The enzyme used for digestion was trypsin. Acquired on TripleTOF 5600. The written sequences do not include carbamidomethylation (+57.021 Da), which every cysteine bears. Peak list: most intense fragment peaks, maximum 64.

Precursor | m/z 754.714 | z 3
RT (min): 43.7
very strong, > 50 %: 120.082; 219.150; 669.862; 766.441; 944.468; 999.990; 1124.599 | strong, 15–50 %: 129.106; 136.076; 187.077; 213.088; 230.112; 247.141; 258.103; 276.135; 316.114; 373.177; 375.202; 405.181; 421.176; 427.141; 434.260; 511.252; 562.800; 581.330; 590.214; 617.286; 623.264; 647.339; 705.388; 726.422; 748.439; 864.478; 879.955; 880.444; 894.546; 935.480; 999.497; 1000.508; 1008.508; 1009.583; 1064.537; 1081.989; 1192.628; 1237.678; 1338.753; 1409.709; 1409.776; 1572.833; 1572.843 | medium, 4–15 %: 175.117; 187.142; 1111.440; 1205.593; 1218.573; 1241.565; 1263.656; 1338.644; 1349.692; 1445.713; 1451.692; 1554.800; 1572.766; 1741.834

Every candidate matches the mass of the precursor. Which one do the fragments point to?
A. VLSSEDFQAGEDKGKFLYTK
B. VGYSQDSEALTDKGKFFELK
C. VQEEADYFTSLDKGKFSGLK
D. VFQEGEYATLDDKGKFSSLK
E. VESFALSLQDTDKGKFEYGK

The answer is D, VFQEGEYATLDDKGKFSSLK. Matching b and y ions: 0 for A, 1 for B, 0 for C, 17 for D and 1 for E.

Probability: 99%
Identified fragments:
F immonium 120.08
Y immonium 136.08
a2+ 219.15
b2+ 247.14
int(FQ) 276.14
int(EGE) 316.11
b3+ 375.20
int(FQE) 405.18
y4+ 434.26
y10++ 562.80
y5+ 581.33
y12++ 669.86
y13++ 705.39
y7-H2O+ 748.44
y7+ 766.44
y16++ 879.96
y8+ 894.55
y17-H2O++ 935.48
y17++ 944.47
y18-H2O++ 999.50
y18-NH3++ 999.99
y18++ 1008.51
y9+ 1009.58
y10+ 1124.60
y11+ 1237.68
y13+ 1409.78
y14-H2O+ 1554.80
y14+ 1572.83
y16-NH3+ 1741.83